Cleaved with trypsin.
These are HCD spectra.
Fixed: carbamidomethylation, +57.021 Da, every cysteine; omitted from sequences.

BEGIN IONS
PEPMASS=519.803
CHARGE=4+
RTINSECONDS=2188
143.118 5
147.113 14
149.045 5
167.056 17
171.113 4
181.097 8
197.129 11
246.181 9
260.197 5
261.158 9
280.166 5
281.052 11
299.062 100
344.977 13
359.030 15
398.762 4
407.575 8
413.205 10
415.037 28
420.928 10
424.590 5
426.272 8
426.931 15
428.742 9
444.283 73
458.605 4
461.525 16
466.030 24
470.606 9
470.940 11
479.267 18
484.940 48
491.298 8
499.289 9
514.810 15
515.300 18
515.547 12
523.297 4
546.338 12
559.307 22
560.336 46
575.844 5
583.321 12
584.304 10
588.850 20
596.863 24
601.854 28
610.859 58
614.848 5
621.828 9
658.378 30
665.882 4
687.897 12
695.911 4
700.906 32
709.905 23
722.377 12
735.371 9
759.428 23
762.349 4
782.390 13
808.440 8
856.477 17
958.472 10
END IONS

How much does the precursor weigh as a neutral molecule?
Neutral mass: 2075.183 Da; formula: (m/z − 1.00728) × 4.

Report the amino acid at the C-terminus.
Lysine, written K.

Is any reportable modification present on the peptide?
No modification to report.

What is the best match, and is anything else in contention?
LRKLERPPETPTVDPTVK
Assignment confidence: 0.99

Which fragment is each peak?
444.283 y4; 610.859 b10++; 560.336 b9++; 700.906 b12-H2O++; 658.378 y6; 601.854 b10-H2O++; 759.428 y7; 709.905 b12++; 559.307 y5; 479.267 y9++; 515.300 parent-H2O++++; 856.477 y8; 147.113 y1; 515.547 parent-NH3++++; 413.205 int PTVD; 428.742 y8++; 246.181 y2; 426.272 y4-H2O; 808.440 b14-NH3++; 407.575 b10+++; 398.762 b6++

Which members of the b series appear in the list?
b6, b9, b10 and b12.

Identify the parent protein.
Chromodomain-helicase-DNA-binding protein 4 (CHD4, Q14839), residues 694 to 711.

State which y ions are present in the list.
y1, y2, y4, y5, y6, y7, y8 and y9.